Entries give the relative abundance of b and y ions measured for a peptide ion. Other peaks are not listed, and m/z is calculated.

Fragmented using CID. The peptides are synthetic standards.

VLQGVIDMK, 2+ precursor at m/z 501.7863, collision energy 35
{213.160, 340} b2
{278.153, 290} y2
{341.218, 280} b3
{393.180, 220} y3
{395.710, 599} y7 2+
{398.240, 40} b4
{452.252, 150} y8 2+
{506.264, 70} y4
{605.333, 70} y5
{610.392, 100} b6
{662.354, 869} y6
{725.419, 200} b7
{790.413, 999} y7
{856.460, 50} b8
{903.497, 50} y8

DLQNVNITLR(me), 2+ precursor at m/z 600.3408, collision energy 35
{189.135, 50} y1
{229.118, 50} b2
{302.219, 100} y2
{357.177, 90} b3
{403.266, 380} y3
{471.220, 110} b4
{486.285, 599} y8 2+
{516.350, 120} y4
{542.827, 90} y9 2+
{570.288, 659} b5
{630.393, 999} y5
{684.331, 50} b6
{729.462, 190} y6
{797.415, 200} b7
{843.505, 460} y7
{898.463, 60} b8
{971.563, 70} y8
{1011.547, 50} b9

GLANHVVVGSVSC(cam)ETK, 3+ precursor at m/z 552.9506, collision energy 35
{171.113, 20} b2
{248.160, 50} y2
{296.664, 20} b6 2+
{312.637, 30} y5 2+
{346.198, 180} b7 2+
{362.171, 70} y6 2+
{377.203, 20} y3
{395.732, 300} b8 2+
{405.687, 50} y7 2+
{424.243, 120} b9 2+
{434.197, 240} y8 2+
{467.759, 240} b10 2+
{483.732, 180} y9 2+
{493.252, 40} b5
{517.293, 480} b11 2+
{533.266, 30} y10 2+
{537.234, 240} y4
{560.809, 40} b12 2+
{582.800, 10} y11 2+
{592.320, 50} b6
{624.266, 999} y5
{640.824, 10} b13 2+
{651.330, 20} y12 2+
{691.389, 350} b7
{705.346, 100} b14 2+
{708.351, 30} y13 2+
{723.334, 160} y6
{743.870, 150} y14 2+
{755.870, 260} b15 2+
{790.457, 270} b8
{810.366, 110} y7
{847.478, 60} b9
{867.388, 240} y8
{934.510, 80} b10
{966.456, 50} y9

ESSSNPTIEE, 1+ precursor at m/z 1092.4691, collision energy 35
{390.187, 40} y3
{505.189, 30} b5
{588.288, 939} y5
{602.242, 10} b6
{702.330, 110} y6
{703.289, 60} b7
{789.362, 20} y7
{816.373, 999} b8
{876.395, 30} y8
{945.416, 400} b9

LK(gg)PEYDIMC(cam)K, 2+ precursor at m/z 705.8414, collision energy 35
{356.229, 200} b2
{438.184, 10} y3
{551.268, 30} y4
{649.299, 90} y9 2+
{666.295, 20} y5
{829.358, 20} y6
{860.415, 20} b6
{973.499, 10} b7
{1055.454, 999} y8
{1104.539, 10} b8

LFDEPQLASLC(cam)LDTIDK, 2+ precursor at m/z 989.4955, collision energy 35
{375.224, 20} y3
{376.187, 70} b3
{476.271, 80} y4
{505.229, 130} b4
{591.298, 120} y5
{704.383, 100} y6
{730.341, 80} b6
{737.385, 609} y13 2+
{801.906, 70} y14 2+
{843.425, 220} b7
{859.419, 50} y15 2+
{864.413, 450} y7
{914.462, 380} b8
{932.953, 40} y16 2+
{977.497, 230} y8
{1001.494, 40} b9
{1064.529, 999} y9
{1114.578, 120} b10
{1135.566, 729} y10
{1248.650, 250} y11
{1274.609, 50} b11
{1376.709, 60} y12
{1387.693, 40} b12
{1473.762, 909} y13
{1502.720, 60} b13
{1602.804, 50} y14
{1603.767, 50} b14
{1716.851, 40} b15
{1717.831, 100} y15
{1831.878, 30} b16

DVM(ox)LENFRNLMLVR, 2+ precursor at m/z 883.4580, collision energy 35
{274.187, 20} y2
{362.138, 20} b3
{387.271, 20} y3
{451.274, 30} y7 2+
{475.222, 30} b4
{511.242, 10} b8 2+
{518.312, 50} y4
{524.808, 20} y8 2+
{568.264, 10} b9 2+
{581.829, 220} y9 2+
{604.265, 30} b5
{624.806, 50} b10 2+
{631.396, 30} y5
{646.351, 30} y10 2+
{690.326, 30} b11 2+
{702.893, 90} y11 2+
{718.308, 60} b6
{745.439, 110} y6
{746.868, 80} b12 2+
{776.410, 90} y12 2+
{796.402, 70} b13 2+
{825.945, 599} y13 2+
{865.376, 999} b7
{901.540, 40} y7
{1021.477, 70} b8
{1048.608, 20} y8
{1135.520, 20} b9
{1162.651, 20} y9
{1248.604, 40} b10
{1379.645, 20} b11
{1492.729, 30} b12
{1591.797, 70} b13

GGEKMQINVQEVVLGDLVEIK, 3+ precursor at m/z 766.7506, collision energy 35
{260.197, 100} y2
{301.200, 10} y5 2+
{372.188, 80} b4
{372.689, 20} b7 2+
{389.239, 330} y3
{488.308, 190} y4
{493.300, 20} y9 2+
{503.228, 40} b5
{543.274, 50} b10 2+
{601.392, 170} y5
{607.795, 90} b11 2+
{631.287, 120} b6
{657.330, 220} b12 2+
{671.385, 90} y12 2+
{706.864, 969} b13 2+
{716.419, 380} y6
{720.919, 20} y13 2+
{744.371, 200} b7
{773.440, 609} y7
{791.917, 110} b15 2+
{834.483, 40} y15 2+
{849.430, 90} b16 2+
{858.414, 60} b8
{886.524, 390} y8
{898.512, 80} y16 2+
{905.972, 380} b17 2+
{955.506, 999} b18 2+
{957.482, 150} b9
{964.032, 30} y17 2+
{985.593, 290} y9
{1020.028, 280} b19 2+
{1028.080, 80} y18 2+
{1076.570, 599} b20 2+
{1084.661, 100} y10
{1085.541, 120} b10
{1092.601, 20} y19 2+
{1121.112, 20} y20 2+
{1213.704, 20} y11
{1214.583, 30} b11
{1313.652, 10} b12
{1341.762, 20} y12
{1412.720, 20} b13
{1440.831, 10} y13

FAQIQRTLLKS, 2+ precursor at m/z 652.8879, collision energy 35
{219.113, 20} b2
{234.145, 60} y2
{347.171, 120} b3
{423.264, 20} y7 2+
{460.255, 50} b4
{479.777, 50} b8 2+
{536.319, 30} b9 2+
{543.835, 150} y9 2+
{561.361, 50} y5
{579.354, 80} y10 2+
{588.314, 30} b5
{600.367, 160} b10 2+
{717.462, 90} y6
{744.415, 70} b6
{845.463, 190} b7
{958.547, 470} b8
{1071.631, 999} b9
{1086.663, 30} y9